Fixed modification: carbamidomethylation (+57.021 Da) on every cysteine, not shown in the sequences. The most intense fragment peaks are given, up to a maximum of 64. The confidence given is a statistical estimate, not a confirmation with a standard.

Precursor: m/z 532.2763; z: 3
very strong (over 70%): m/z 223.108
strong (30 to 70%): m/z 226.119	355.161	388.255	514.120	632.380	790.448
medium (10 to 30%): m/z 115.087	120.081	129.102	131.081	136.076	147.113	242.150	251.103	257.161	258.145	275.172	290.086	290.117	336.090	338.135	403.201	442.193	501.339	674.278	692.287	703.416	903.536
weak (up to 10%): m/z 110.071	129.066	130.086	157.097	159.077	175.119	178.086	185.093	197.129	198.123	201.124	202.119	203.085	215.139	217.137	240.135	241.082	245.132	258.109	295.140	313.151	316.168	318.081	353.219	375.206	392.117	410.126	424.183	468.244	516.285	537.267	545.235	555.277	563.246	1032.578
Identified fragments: y1 +K = 147.11, y2 +Q = 275.17, y3 +L = 388.26, y4 +I = 501.34, y5 +M = 632.38, y6 +A = 703.42, y7 +S = 790.45, y8 +I = 903.54, y9 +E = 1032.58, b2 +SY = 251.10, b3 +S = 338.14, b5 +PQ = 563.25, b6 +E = 692.29, y1-H2O = 129.10, y1-NH3 = 130.09, y2-H2O = 257.16, y2-NH3 = 258.15, b5-H2O = 545.24, b6-H2O = 674.28, a2 = 223.11, internal-SA-CO = 131.08, internal-SP-CO = 157.10, internal-SA = 159.08, internal-SP = 185.09, internal-PQ-CO = 198.12, internal-IS = 201.12, internal-AM = 203.09, internal-MI-CO = 217.14, internal-PQ = 226.12, internal-LQ = 242.15, internal-MI = 245.13, internal-QE = 258.11, internal-SAM = 290.12, internal-SPQ-H2O = 295.14, internal-SPQ = 313.15, internal-AMI = 316.17, internal-PQE = 355.16, internal-ISAM = 403.20, internal-SPQE = 442.19, internal-PQEI = 468.24, internal-PQEIS = 555.28, Imm-Y = 136.08
Best match: SYSPQEISAMILQK (prob. 0.99)
Precursor mass error: -0.1 ppm | Explained intensity: 80% | Backbone bonds with an ion: 11 of 13 | Observed mass: 1593.807 Da

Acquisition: Proteins were subjected to digestion with trypsin. MS2 spectra: HCD, acquired on Orbitrap Exploris 480.